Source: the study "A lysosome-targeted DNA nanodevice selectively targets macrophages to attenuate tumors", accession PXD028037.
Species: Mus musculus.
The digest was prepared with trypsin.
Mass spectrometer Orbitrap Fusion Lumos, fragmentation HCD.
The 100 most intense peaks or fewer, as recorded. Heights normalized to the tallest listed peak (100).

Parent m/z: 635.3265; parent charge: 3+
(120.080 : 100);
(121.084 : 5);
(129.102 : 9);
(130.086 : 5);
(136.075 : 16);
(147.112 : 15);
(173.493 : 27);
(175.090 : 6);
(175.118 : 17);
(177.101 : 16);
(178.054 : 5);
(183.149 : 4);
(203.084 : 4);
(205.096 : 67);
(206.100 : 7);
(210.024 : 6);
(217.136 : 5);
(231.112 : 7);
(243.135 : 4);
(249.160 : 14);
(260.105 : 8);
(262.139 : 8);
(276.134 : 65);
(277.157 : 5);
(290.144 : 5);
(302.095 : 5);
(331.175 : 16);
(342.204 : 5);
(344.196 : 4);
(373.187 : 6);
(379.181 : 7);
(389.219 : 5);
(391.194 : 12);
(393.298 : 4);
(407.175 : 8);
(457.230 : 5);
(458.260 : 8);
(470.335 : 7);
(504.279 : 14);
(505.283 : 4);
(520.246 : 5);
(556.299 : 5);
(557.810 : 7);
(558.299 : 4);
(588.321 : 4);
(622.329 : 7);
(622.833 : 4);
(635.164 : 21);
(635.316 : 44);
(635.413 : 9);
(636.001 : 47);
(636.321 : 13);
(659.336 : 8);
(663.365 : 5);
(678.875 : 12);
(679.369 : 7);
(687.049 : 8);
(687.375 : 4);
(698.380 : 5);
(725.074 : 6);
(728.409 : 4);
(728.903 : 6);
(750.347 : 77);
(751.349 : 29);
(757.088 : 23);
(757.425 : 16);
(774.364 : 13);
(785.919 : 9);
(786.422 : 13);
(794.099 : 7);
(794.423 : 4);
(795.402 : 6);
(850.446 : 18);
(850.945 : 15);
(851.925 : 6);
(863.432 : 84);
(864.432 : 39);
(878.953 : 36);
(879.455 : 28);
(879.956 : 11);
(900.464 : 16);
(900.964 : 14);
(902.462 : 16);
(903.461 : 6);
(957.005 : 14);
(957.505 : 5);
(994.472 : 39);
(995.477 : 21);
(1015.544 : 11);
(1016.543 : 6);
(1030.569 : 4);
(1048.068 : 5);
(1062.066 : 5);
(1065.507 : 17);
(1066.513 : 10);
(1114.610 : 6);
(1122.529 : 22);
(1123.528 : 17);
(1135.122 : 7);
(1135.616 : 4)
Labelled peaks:
mz,ion
147.112,y1
262.139,y2
458.260,y4
659.336,y6
774.364,y7
902.462,y8
1015.544,y9
1114.610,y10
557.810,y10++
622.329,y11++
678.875,y12++
728.409,y13++
785.919,y14++
850.446,y15++
878.953,y16++
205.096,b2
129.102,y1-H2O
130.086,y1-NH3
177.101,a2
342.204,internal VLE
457.230,internal EDVL
120.080,Imm-F
121.084,Imm-F isotope
206.100,b2 isotope
622.833,y11++ isotope
786.422,y14++ isotope
850.945,y15++ isotope
879.455,y16++ isotope
879.956,y16++ 2nd isotope
903.461,y8 isotope
1016.543,y9 isotope
Ranking:
#1 FGEDVLEVIKDSNPVDK - secure
Calculated mass: 1902.9575 Da; Mass error: +0.1 ppm; Intensity explained: 33%; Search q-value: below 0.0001; Precursor neutral mass: 1902.958 Da
Further peaks fit a co-eluting peptide: FGAMLDMLTDR (2+), giving y1 175.118, b3 276.134, y2 290.144, y3 391.194, b4 407.175, y4 504.279, y5 635.316, y6 750.347, y7 863.432, y8 994.472, y9 1065.507, y10 1122.529